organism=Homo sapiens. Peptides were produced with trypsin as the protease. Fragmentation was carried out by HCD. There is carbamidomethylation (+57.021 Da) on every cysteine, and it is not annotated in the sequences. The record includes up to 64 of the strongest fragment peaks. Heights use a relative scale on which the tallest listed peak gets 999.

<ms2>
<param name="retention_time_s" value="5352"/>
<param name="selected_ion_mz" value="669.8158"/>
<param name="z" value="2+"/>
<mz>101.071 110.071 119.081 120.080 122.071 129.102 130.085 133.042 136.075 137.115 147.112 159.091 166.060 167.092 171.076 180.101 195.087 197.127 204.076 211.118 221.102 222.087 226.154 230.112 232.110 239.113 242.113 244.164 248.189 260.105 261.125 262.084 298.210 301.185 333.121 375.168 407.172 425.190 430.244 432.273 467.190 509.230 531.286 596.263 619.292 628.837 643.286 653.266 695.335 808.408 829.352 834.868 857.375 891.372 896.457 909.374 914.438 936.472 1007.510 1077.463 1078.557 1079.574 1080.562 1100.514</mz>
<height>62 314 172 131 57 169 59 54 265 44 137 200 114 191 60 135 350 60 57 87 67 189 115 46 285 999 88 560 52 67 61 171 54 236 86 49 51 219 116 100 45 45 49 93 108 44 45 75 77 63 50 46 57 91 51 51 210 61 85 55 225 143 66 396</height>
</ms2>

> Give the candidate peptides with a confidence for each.
THWGYYTWPK, near certain, 99%

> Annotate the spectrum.
147.112  y1
244.164  y2
430.244  y3
531.286  y4
914.438  y7
1100.514  y8
619.292  y9++
239.113  b2
425.190  b3
909.374  b7
129.102  y1-H2O
130.085  y1-NH3
226.154  y2-H2O
221.102  b2-H2O
891.372  b7-H2O
1077.463  b8-H2O
211.118  a2
407.172  int(WGY)
110.071  immonium H
136.075  immonium Y
159.091  immonium W

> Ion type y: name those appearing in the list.
y1, y2, y3, y4, y7, y8 and y9.

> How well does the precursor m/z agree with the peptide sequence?
Calculated m/z: 669.8169; error: -1.7 ppm.

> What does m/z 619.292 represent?
The ion y9++ accounts for m/z 619.292: the last 9 residues (HWGYYTWPK), charge 2+.

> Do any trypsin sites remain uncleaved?
No missed cleavages.